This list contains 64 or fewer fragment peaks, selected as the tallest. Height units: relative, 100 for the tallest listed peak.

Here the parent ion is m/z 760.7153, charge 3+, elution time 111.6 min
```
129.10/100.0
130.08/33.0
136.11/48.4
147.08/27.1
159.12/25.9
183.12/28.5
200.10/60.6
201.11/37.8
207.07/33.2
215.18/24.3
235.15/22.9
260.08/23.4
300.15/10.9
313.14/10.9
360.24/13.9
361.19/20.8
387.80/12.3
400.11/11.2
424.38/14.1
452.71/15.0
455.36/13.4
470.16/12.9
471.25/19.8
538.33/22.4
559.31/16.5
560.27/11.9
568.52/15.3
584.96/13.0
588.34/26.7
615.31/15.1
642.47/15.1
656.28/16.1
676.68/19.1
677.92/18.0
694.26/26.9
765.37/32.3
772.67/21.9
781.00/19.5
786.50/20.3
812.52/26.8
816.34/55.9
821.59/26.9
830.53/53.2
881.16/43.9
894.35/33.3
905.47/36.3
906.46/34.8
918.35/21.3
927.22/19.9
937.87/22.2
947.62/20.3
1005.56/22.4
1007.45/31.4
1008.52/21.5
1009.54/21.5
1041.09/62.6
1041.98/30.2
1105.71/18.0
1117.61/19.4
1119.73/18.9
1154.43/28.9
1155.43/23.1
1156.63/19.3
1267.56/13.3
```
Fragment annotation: 361.19 [y2]; 694.26 [y5]; 765.37 [y6]; 894.35 [y7]; 1007.45 [y8]; 1154.43 [y9]; 1267.56 [y10]; 812.52 [y13(2+)]; 905.47 [y15(2+)]; 1005.56 [y17(2+)]; 1041.09 [y18(2+)]; 200.10 [b2]; 136.11 [b3(2+)]; 400.11 [b4]; 471.25 [b5]; 183.12 [b2-NH3]; 159.12 [immonium W]; 1008.52 [y8 isotope]; 1155.43 [y9 isotope]
Proposed peptide: AQAEAEGLDKIFIEAGFEWR
Confidence in the match: high
PTMs: none | Elemental formula: C104H154N26O32 | Theoretical neutral mass: 2279.1222 Da | Precursor mass error: +0.8 ppm | Share of listed intensity explained: 35% | Bond coverage: 12 of 19 | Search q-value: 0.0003 | Neutral mass: 2279.124 Da

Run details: The proteins were cleaved with trypsin. How were the spectra acquired? On Orbitrap Fusion, using HCD. The fragment scans are low resolution (about ±0.5 m/z).